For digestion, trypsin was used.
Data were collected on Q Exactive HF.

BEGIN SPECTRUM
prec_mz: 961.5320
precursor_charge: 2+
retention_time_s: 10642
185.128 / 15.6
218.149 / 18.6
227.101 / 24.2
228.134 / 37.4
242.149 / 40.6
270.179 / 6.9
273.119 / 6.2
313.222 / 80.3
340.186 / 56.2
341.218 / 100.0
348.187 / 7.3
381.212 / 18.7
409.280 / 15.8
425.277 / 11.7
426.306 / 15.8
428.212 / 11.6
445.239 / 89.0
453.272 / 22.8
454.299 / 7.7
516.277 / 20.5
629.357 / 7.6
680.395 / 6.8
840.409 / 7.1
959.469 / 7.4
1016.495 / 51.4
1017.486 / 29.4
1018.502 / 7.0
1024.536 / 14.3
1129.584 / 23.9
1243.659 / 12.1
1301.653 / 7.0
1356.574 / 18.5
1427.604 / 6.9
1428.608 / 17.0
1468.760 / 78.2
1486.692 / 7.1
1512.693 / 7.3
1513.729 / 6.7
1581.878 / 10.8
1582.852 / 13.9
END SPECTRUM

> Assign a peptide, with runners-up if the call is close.
IAGVLPELIGGSADLAPSNK
Probability: 0.99
Close rivals: n/a

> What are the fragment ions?
348.187 → y3
445.239 → y4
516.277 → y5
629.357 → y6
959.469 → y10
1016.495 → y11
1129.584 → y12
1468.760 → y15
185.128 → b2
242.149 → b3
341.218 → b4
454.299 → b5
680.395 → b7
428.212 → y4-17
313.222 → a4
426.306 → a5
227.101 → internal-PE
228.134 → internal-AGV
270.179 → internal-GVL
273.119 → internal-GGSA
340.186 → internal-LPE
453.272 → internal-LPEL

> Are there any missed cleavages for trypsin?
No site was missed.

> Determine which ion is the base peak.
The peak at m/z 341.218 is b4: the first 4 residues (IAGV), charge 1+.

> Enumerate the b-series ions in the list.
b2, b3, b4, b5 and b7.